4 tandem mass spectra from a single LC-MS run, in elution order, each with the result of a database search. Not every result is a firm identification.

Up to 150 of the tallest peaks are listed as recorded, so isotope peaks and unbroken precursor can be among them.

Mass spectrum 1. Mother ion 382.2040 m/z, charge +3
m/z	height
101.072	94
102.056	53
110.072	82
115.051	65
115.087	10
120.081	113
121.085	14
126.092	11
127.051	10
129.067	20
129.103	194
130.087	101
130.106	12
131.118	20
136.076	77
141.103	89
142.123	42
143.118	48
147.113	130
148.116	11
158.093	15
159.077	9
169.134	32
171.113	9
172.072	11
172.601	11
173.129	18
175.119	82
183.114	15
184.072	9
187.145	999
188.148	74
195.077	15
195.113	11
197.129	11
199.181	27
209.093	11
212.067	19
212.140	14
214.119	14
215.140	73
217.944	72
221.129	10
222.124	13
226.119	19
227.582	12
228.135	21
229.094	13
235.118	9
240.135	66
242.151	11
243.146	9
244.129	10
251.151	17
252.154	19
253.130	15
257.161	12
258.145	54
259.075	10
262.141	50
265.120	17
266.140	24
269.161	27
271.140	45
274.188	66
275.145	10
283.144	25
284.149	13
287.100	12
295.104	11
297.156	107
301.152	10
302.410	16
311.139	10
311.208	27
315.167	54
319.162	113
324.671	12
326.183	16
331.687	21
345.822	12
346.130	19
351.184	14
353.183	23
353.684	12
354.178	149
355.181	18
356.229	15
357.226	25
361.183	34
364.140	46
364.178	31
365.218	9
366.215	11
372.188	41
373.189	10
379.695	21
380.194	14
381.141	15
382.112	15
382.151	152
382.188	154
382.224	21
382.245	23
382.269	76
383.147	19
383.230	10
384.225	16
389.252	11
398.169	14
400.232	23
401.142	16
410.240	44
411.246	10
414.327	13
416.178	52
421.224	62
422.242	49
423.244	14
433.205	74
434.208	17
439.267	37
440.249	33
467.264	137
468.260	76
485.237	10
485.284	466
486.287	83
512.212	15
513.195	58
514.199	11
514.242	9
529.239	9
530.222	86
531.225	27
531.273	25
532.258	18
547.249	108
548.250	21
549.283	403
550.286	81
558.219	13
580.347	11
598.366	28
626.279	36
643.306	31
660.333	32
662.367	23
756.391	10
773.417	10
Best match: EK[+114.0429]LLNNGDK, almost certain, 99%
Assignments: 102.056: a1, 129.103: y1-18, 130.087: y1-17, 130.106: y1-18+i, 147.113: y1, 148.116: y1+i, 244.129: y2-18, 262.141: y2, 265.120: y5-18^2, 287.100: internal-NGD, 301.152: y3-18, 319.162: y3, 354.178: b2-18, 355.181: b2-18+i, 372.188: b2, 373.189: b2+i, 401.142: internal-NNGD, 416.178: y4-17, 433.205: y4, 434.208: y4+i, 467.264: b3-18, 529.239: y5-18, 530.222: y5-17, 531.225: y5-17+i, 547.249: y5, 548.250: y5+i, 580.347: b4-18, 643.306: y6-17, 660.333: y6, 756.391: y7-17, 773.417: y7

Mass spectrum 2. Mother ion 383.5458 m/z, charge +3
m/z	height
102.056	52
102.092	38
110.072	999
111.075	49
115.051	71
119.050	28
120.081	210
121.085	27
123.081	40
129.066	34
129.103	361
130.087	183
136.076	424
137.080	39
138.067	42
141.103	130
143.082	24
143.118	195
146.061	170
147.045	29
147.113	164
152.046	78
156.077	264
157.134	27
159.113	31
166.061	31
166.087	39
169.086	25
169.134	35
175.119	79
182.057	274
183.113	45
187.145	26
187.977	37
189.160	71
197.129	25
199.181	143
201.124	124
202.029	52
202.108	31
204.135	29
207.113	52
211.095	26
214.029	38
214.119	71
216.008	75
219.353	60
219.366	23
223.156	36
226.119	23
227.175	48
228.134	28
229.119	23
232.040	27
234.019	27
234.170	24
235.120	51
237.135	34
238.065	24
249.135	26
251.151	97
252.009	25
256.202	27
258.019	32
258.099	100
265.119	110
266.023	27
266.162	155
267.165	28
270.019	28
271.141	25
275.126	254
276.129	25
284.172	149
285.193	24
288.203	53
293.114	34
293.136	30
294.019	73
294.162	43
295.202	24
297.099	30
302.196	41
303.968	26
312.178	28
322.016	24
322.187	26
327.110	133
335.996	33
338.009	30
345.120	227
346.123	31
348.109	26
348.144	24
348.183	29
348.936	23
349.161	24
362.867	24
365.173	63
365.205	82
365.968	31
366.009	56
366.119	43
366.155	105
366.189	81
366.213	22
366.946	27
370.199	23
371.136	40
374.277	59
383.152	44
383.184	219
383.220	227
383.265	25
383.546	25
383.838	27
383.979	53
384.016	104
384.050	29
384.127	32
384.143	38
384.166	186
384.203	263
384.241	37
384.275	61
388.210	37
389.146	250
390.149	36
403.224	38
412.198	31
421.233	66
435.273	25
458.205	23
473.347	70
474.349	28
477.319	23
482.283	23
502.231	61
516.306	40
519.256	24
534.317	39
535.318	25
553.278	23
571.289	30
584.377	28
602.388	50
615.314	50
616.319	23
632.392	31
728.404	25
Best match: no reliable match

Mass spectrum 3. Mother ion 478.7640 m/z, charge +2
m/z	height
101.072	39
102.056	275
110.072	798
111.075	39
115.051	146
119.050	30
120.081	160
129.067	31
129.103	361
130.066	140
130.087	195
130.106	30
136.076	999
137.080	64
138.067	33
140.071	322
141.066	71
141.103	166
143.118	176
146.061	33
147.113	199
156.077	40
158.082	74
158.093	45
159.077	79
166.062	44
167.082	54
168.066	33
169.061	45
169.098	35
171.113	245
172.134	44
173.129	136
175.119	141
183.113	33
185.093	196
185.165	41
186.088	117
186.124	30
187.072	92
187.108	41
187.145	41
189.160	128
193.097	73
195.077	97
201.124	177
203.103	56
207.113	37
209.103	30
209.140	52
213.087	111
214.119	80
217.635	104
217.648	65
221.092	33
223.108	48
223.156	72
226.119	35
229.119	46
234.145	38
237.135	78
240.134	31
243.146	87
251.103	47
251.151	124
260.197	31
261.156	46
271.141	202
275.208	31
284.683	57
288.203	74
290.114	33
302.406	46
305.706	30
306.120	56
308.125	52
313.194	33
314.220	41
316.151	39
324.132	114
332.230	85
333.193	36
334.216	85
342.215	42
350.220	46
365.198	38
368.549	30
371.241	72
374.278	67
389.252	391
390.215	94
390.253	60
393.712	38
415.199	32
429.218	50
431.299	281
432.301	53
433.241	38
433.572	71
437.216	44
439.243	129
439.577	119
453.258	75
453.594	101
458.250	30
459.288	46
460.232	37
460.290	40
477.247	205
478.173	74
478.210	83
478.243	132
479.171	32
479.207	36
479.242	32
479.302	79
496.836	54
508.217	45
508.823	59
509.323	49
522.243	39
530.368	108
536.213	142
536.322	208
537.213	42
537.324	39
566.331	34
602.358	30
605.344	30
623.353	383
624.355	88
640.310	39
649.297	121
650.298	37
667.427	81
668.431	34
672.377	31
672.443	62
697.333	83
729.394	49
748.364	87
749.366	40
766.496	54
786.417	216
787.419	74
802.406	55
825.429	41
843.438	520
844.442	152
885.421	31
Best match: IGYSFK[+114.0429]K, highly likely, 95%
Assignments: 120.081: F immonium, 129.103: y1-18, 130.087: y1-17, 130.106: y1-18+i, 136.076: Y immonium, 137.080: Y immonium+i, 143.118: a2, 147.113: y1, 171.113: b2, 290.114: internal-GYS-18, 308.125: internal-GYS, 371.241: y2-18, 389.252: y2, 390.253: y2+i, 393.712: y5^2, 477.247: internal-SFK[+114.0429], 536.322: y3, 537.324: y3+i, 605.344: y4-18, 623.353: y4, 624.355: y4+i, 640.310: internal-YSFK[+114.0429], 786.417: y5, 787.419: y5+i, 825.429: y6-18, 843.438: y6, 844.442: y6+i

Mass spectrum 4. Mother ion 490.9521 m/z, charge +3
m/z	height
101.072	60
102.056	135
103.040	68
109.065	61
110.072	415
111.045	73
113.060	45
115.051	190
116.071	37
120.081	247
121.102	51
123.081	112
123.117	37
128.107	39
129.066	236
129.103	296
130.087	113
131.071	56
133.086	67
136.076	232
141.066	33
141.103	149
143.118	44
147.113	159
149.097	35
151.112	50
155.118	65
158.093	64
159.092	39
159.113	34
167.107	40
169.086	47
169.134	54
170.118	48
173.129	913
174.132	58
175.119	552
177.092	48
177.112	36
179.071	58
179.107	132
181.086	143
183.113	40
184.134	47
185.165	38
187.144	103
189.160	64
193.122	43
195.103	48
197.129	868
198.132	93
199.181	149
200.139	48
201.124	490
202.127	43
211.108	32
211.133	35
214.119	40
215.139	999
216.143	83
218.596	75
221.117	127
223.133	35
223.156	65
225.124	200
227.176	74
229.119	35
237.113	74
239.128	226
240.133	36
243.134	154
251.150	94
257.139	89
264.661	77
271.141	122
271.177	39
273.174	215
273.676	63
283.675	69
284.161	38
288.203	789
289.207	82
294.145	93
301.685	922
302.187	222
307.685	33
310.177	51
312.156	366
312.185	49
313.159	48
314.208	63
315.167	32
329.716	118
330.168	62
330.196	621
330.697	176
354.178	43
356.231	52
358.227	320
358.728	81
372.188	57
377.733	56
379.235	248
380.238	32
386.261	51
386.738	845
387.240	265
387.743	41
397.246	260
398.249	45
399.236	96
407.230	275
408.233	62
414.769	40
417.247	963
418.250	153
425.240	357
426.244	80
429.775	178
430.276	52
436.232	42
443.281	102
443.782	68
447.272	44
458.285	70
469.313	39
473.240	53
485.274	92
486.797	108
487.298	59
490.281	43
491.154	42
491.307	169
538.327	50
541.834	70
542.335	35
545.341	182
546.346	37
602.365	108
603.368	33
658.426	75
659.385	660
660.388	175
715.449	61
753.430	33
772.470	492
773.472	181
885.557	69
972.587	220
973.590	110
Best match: QDGVVVTINKK[+114.0429]R, less likely, 35%
Assignments: 101.072: a1, 158.093: y1-17, 175.119: y1, 264.661: y3-17^2, 273.174: y3^2, 273.676: y3^2+i, 330.196: y4^2, 330.697: y4^2+i, 386.738: y5^2, 387.240: y5^2+i, 387.743: y5^2+2i, 417.247: y2, 418.250: y2+i, 485.274: p-17^3, 486.797: y7^2, 487.298: y7^2+i, 545.341: y3, 546.346: y3+i, 659.385: y4, 660.388: y4+i, 772.470: y5, 773.472: y5+i, 972.587: y7, 973.590: y7+i

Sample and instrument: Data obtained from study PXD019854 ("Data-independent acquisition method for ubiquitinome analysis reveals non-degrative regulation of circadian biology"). Sampled organism(s): Homo sapiens. The study develops a data-independent acquisition workflow for antibody-enriched diGly (ubiquitin remnant) peptides and applies it to TNF signaling and the circadian ubiquitinome in human cell lines. Sample details: strain: U2OS; material: cells; treatment: MG132 (proteasome inhibitor); dose: 10 µM; time: 4 h; medium: DMEM with 10% fetal bovine serum; extract: diGly (K-ε-GG) antibody enrichment; fraction: pool P2. Protein digestion was performed with trypsin. The fragmentation method was HCD, and the measurements were made on Q Exactive.